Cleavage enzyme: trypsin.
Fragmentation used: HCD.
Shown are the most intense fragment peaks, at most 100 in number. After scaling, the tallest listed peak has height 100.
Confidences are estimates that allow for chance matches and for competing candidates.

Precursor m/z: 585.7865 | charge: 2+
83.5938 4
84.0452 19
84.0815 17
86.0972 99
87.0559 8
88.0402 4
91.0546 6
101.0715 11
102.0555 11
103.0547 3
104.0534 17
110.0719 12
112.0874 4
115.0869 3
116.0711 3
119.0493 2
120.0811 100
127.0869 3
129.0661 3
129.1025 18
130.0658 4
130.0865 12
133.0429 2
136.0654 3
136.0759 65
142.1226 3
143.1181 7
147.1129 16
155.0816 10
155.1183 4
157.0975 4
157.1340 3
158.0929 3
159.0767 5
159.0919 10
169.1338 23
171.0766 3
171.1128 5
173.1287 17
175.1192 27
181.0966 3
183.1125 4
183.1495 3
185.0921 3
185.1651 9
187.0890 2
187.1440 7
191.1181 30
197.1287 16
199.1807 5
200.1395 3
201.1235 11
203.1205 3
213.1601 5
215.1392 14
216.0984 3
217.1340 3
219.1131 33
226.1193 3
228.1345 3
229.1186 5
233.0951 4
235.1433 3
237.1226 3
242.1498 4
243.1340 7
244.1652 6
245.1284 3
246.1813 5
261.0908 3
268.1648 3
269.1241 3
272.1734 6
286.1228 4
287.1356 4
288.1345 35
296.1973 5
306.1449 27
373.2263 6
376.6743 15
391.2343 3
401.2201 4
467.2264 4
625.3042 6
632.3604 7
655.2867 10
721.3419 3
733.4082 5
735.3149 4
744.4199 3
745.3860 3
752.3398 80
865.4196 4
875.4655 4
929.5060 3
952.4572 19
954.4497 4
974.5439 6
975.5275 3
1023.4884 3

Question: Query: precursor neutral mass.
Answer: Multiplying (m/z − 1.00728) by 2 gives a neutral mass of 1169.558 Da.

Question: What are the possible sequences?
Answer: FASLPGMYER (very strong)

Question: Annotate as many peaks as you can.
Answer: 84.0452 (immonium E-H2O), 86.0972 (immonium L/I), 102.0555 (immonium E), 104.0534 (immonium M), 112.0874 (immonium R-NH3), 120.0811 (immonium F), 127.0869 (int PG-CO), 136.0759 (immonium Y), 155.0816 (int PG), 158.0929 (y1-NH3), 159.0767 (int AS), 173.1287 (int SL-CO), 175.1192 (y1), 183.1125 (int SL-H2O), 191.1181 (a2), 201.1235 (int SL), 219.1131 (b2), 268.1648 (int LPG), 286.1228 (int PGM), 287.1356 (y2-NH3), 288.1345 (b3-H2O), 306.1449 (b3), 376.6743 (y6²⁺), 401.2201 (b4-H2O), 467.2264 (y3), 655.2867 (y5), 735.3149 (y6-NH3), 752.3398 (y6), 865.4196 (y7), 952.4572 (y8), 1023.4884 (y9)

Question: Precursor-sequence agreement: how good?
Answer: Calculated m/z 585.7842 implies an error of +3.9 ppm.

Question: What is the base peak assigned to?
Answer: Identity of m/z 120.0811: immonium F - the immonium ion of phenylalanine.

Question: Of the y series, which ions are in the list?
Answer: y1, y3, y5, y6, y7, y8 and y9.